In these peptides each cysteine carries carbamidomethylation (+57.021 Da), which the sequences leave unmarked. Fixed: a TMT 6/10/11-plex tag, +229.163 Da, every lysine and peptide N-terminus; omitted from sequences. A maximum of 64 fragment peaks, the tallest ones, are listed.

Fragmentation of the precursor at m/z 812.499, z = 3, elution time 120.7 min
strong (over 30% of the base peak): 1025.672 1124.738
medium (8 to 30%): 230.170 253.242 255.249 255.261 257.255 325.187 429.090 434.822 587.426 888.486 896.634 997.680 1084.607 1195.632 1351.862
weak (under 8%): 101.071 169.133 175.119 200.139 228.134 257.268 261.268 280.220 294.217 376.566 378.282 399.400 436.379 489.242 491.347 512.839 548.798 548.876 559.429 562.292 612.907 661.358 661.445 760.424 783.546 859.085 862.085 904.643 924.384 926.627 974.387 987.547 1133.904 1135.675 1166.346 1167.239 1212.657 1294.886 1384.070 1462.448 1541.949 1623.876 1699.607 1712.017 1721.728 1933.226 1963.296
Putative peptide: KPVLEVVQPVQVVSSGGVR - 0.99
Chemical formula: C104[13C]8H193N27[15N]2O30
Theoretical neutral mass: 2434.4677 Da
Intensity explained: 60%
Cleavages seen: 13 of 18
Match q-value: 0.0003
Protein: alpha-mannosidase (A0A3Q2GKK0)
Location: 741-759
Taxon: Cyprinodon variegatus
Assignments: 101.071 = imm(Q), 175.119 = y1, 200.139 = int. VQ-CO, 228.134 = int. VQ, 230.170 = whole tag, 294.217 = b1++, 325.187 = int. VQP, 559.429 = a1, 562.292 = y6, 587.426 = b1, 661.358 = y7, 760.424 = y8, 783.546 = b3, 888.486 = y9, 896.634 = b4, 987.547 = y10, 997.680 = a5, 1025.672 = b5, 1084.607 = y11, 1124.738 = b6, 1195.632 = y12-NH3, 1212.657 = y12, 1351.862 = b8

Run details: Derived from Cyprinodon variegatus. The enzyme used for digestion was trypsin. Instrument = LTQ Orbitrap Elite.